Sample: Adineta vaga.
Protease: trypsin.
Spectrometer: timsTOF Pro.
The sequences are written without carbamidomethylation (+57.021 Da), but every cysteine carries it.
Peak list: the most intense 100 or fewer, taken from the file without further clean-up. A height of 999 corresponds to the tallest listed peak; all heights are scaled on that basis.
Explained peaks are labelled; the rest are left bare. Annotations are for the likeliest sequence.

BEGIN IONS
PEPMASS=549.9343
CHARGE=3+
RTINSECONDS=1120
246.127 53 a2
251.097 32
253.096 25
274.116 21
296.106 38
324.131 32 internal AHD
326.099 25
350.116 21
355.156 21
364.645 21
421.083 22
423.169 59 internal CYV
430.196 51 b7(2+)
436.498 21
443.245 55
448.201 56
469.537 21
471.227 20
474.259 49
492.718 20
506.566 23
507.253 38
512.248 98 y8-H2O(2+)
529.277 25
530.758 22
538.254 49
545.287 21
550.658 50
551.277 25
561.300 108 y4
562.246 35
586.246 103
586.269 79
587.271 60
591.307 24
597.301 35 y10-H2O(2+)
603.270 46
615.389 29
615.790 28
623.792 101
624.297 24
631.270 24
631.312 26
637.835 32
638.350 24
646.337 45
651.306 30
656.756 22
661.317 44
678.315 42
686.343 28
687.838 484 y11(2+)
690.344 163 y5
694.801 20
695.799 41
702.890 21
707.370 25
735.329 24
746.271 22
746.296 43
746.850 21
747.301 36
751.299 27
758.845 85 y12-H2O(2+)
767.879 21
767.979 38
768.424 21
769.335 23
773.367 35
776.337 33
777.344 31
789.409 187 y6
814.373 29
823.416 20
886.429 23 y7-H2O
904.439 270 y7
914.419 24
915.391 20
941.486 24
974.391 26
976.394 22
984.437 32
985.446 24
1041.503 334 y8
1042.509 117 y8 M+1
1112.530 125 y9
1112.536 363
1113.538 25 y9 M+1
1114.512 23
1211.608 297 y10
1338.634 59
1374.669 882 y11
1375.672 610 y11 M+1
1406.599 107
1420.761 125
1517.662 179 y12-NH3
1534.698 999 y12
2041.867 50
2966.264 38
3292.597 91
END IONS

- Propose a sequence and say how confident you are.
  LCYVAHDVEEERK - confident

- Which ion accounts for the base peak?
  The peak at m/z 1534.698 is assigned to y12, which represents the last 12 residues (CYVAHDVEEERK), charge 1+.

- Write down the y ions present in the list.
  y4, y5, y6, y7, y8, y9, y10, y11 and y12.

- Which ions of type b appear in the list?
  b7.

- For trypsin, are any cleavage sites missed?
  Missed cleavages: 1; C-terminal to R12.